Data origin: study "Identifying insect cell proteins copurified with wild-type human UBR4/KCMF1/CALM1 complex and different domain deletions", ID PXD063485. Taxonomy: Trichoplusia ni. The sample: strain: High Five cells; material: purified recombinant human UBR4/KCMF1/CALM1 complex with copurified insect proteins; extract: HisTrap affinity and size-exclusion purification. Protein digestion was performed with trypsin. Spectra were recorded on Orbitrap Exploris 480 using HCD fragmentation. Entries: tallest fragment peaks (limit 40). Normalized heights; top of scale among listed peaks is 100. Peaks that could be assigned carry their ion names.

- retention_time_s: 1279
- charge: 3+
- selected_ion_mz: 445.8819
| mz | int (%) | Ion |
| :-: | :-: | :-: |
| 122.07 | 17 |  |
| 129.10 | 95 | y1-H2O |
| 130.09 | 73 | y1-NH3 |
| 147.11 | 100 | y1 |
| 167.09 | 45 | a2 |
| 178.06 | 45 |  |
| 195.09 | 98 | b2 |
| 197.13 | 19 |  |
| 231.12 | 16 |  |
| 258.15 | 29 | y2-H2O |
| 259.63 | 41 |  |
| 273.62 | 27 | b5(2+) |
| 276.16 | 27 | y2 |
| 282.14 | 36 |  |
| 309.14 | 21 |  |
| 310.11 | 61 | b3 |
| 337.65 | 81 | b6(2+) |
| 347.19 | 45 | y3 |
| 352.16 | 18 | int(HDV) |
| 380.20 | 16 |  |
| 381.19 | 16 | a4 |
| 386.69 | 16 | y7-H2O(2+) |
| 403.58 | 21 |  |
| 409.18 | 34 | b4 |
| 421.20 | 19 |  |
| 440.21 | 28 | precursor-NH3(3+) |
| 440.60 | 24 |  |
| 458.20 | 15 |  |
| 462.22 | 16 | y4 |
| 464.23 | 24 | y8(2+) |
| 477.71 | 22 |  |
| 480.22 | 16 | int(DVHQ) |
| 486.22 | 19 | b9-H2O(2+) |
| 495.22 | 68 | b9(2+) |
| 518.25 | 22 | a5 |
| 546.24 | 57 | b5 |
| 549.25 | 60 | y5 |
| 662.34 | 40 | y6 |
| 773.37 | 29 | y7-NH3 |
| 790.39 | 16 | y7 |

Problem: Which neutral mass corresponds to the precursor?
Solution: M = (m/z − 1.00728) × 3 = 1334.624 Da.

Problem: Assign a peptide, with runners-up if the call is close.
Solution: GHDVHQLSDAEK (secure, 99%)

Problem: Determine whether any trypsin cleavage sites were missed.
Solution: Missed sites: 0.

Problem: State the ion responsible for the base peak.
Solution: m/z 147.11 is y1: the last residue (K), charge 1+.